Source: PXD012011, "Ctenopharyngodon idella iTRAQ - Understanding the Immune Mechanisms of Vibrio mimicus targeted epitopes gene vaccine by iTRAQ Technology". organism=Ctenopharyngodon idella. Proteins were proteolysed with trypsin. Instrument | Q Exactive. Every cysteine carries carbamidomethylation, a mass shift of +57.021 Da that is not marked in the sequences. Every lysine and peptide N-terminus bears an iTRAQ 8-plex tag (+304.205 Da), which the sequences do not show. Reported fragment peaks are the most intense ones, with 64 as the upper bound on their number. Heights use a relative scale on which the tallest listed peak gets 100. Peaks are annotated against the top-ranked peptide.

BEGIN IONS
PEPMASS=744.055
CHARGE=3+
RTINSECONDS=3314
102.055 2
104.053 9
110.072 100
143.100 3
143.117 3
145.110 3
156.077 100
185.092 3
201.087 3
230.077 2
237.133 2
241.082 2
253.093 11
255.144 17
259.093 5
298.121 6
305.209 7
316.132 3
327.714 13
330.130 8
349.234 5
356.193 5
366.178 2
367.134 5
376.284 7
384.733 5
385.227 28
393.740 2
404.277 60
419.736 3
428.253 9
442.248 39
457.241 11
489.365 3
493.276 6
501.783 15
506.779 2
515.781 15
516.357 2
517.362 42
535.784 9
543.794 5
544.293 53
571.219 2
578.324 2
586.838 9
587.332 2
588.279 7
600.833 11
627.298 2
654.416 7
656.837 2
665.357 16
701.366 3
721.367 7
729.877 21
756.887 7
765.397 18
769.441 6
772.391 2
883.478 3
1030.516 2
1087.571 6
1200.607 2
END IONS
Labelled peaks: 156.077 [y1] | 255.144 [y2] | 356.193 [y3] | 457.241 [y4] | 588.279 [y5] | 701.366 [y6] | 772.391 [y7] | 404.277 [b1] | 517.362 [b2] | 654.416 [b3] | 327.714 [b3(2+)] | 769.441 [b4] | 385.227 [b4(2+)] | 883.478 [b5] | 442.248 [b5(2+)] | 515.781 [b6(2+)] | 1087.571 [b7] | 544.293 [b7(2+)] | 600.833 [b8(2+)] | 665.357 [b9(2+)] | 729.877 [b10(2+)] | 765.397 [b11(2+)] | 237.133 [y2-18] | 506.779 [b6-18(2+)] | 535.784 [b7-17(2+)] | 656.837 [b9-17(2+)] | 721.367 [b10-17(2+)] | 756.887 [b11-17(2+)] | 376.284 [a1] | 489.365 [a2] | 201.087 [internal-EA] | 230.077 [internal-DN] | 241.082 [internal-EE-18] | 253.093 [internal-HD] | 259.093 [internal-EE] | 330.130 [internal-EEA] | 366.178 [internal-IHD] | 367.134 [internal-HDN] | 102.055 [E immonium] | 104.053 [M immonium] | 110.072 [H immonium] | 305.209 [cleaved tag]
Rank 1: VIHDNFGIEEALMTTVH
Conf.: 0.99
Other candidates: n/a
Modified residues: only the fixed ones
Calculated mass: 2229.1407 Da
Share of listed intensity explained: 88%
Bond coverage: 16 of 16
Precursor neutral mass: 2229.143 Da
Specificity: one end was not made by the enzyme